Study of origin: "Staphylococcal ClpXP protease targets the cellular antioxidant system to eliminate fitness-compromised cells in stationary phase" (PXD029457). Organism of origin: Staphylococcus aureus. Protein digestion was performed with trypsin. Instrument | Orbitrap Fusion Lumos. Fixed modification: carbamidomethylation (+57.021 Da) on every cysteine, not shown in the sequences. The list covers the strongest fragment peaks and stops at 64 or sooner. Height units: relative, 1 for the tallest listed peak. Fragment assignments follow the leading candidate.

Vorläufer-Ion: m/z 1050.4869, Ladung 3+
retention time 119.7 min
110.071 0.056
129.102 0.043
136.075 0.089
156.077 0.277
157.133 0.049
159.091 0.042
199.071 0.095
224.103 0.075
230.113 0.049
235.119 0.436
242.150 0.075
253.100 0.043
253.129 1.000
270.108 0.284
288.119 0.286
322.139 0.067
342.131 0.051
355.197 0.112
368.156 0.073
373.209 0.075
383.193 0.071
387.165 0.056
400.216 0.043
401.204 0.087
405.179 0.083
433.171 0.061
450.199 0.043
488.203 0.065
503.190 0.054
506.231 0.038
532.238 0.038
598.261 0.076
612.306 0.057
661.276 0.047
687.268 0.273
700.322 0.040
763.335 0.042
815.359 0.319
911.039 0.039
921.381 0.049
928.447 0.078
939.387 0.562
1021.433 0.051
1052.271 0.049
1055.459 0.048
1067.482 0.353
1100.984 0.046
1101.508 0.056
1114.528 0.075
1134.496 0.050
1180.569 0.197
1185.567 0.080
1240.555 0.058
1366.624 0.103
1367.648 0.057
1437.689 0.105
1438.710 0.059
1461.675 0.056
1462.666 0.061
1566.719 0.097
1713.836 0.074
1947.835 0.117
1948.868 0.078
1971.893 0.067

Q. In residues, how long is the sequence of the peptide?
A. Length: 27 residues.

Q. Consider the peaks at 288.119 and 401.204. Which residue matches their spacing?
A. Measured gap 113.085 versus residue mass 113.084: a match to leucine or isoleucine (L/I).

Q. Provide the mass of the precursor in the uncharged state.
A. First m/z − 1.00728, then × 3: 3148.439 Da.

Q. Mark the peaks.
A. y2 at 253.129 | y8 at 939.387 | y2-18 at 235.119 | y9 at 1067.482 | b3 at 288.119 | b3-18 at 270.108 | y1 at 156.077 | int PEDMVD at 687.268 | y10 at 1180.569 | int KPE at 355.197 | y12 at 1437.689 | y11 at 1366.624 | y13 at 1566.719 | b2-18 at 199.071 | immonium Y at 136.075 | b4 at 401.204 | int EQF at 405.179 | y5 at 598.261 | int IQ at 242.150 | a4 at 373.209 | y3 at 368.156 | b4-18 at 383.193 | int TGY at 322.139 | b6-18 at 612.306 | immonium H at 110.071 | int EAW at 387.165 | int PED at 342.131 | int QT at 230.113 | y8-18 at 921.381 | y18^2 at 1100.984 | int QTGY at 450.199 | int SAIQ at 400.216 | immonium W at 159.091

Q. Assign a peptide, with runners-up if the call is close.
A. ESAIQTGYVTEEQFEAWIKPEDMVDPH, probability 0.99

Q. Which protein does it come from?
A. Fumarate hydratase class II (fumC, P64172), residues 435 to 461.

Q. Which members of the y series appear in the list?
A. y1, y2, y3, y5, y8, y9, y10, y11, y12, y13 and y18.

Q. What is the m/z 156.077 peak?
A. m/z 156.077 is due to y1, that is, the last residue (H), charge 1+.